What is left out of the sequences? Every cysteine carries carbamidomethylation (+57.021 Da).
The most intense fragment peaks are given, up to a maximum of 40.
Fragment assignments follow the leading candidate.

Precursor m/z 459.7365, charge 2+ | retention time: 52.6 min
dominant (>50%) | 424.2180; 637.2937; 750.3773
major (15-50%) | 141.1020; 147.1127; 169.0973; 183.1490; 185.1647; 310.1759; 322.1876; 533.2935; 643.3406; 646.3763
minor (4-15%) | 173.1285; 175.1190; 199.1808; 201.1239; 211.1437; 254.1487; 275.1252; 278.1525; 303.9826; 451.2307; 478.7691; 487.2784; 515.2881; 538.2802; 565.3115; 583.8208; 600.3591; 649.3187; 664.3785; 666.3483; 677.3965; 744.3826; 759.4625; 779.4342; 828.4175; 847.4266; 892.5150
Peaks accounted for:
- a2, 141.10
- b2, 169.10
- y1, 175.12
- internal-PL-CO, 183.15
- internal-PL, 211.14
- y2, 322.19
- y7 2+, 424.22
- y3, 451.23
- y5, 637.29
- y6, 750.38
- y7, 847.43
Matches:
1. APLGEEFR (99%)
Molecular formula: C41H63N11O13
Precursor mass error: -2.4 ppm
Share of listed intensity explained: 52%
Cleavages seen: 6 of 7
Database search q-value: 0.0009
From protein: Apolipoprotein A-I (APOA1, P15497)
Position in protein: 143-150
Peptide ends: one end was not made by the enzyme

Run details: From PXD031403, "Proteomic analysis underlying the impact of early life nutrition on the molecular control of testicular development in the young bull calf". Source species: Bos taurus. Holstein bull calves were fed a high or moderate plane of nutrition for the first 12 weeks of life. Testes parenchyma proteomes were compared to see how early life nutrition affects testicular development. Conditions of this sample: material: testes parenchyma. Digestion: trypsin. Tandem mass spectra were obtained on Q Exactive by means of HCD fragmentation.